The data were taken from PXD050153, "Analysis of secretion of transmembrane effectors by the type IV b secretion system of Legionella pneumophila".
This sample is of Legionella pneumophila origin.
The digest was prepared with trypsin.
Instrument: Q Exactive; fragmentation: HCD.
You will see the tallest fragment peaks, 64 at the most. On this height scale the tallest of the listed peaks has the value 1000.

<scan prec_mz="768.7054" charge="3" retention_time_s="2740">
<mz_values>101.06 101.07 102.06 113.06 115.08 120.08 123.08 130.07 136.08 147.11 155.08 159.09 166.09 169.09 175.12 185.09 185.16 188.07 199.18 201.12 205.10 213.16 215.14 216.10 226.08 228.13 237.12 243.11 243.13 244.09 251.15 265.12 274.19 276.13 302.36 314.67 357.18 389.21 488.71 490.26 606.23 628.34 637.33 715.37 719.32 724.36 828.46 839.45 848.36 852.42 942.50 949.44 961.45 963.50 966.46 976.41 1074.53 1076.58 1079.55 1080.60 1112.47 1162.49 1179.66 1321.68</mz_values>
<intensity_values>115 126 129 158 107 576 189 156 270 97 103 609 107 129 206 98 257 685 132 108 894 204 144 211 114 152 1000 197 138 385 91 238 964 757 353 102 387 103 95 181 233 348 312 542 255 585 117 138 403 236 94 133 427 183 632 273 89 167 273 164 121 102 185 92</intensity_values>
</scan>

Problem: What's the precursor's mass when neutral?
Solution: 2303.094 Da. Working: subtract the proton mass 1.00728 from the m/z, then multiply by 3.

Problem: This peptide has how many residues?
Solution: The peptide has 19 residues.

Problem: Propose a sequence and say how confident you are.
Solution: TYPGYC[Carbamidomethyl]QIEIINQSFTDVR
Probability: 99%

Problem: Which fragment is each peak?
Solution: 101.07 is Q immonium | 102.06 is E immonium | 120.08 is F immonium | 136.08 is Y immonium | 175.12 is y1 | 237.12 is a2 | 265.12 is b2 | 274.19 is y2 | 389.21 is y3 | 490.26 is y4 | 606.23 is int(PGYC[Carbamidomethyl]Q) | 637.33 is y5 | 719.32 is int(PGYC[Carbamidomethyl]QI) | 724.36 is y6 | 852.42 is y7 | 949.44 is y8-NH3 | 966.46 is y8 | 1079.55 is y9 | 1112.47 is b9 | 1321.68 is y11